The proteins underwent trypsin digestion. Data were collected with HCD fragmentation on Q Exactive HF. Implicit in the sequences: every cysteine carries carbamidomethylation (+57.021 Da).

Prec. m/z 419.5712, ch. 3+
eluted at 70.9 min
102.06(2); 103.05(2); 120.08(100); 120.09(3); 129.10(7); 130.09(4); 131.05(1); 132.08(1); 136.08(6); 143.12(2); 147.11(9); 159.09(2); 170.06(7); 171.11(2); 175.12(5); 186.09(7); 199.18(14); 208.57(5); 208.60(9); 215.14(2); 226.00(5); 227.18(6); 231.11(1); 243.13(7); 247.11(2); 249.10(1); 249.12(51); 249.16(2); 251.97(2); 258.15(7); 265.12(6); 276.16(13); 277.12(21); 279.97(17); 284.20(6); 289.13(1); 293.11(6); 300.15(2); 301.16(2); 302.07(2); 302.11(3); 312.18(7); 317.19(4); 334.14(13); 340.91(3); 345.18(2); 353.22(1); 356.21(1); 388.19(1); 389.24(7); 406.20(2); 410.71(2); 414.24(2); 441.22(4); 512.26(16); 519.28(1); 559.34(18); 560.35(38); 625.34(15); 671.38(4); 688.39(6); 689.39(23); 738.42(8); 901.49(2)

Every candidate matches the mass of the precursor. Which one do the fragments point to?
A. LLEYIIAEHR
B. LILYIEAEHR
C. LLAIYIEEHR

A - LLEYIIAEHR.

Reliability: 99%
Interpreted peaks:
m/z 102.06: imm E
m/z 136.08: imm Y
m/z 175.12: y(1)
m/z 199.18: a(2)
m/z 227.18: b(2)
m/z 312.18: y(2)
m/z 356.21: b(3)
m/z 441.22: y(3)
m/z 512.26: y(4)
m/z 519.28: b(4)
m/z 625.34: y(5)
m/z 738.42: y(6)
m/z 901.49: y(7)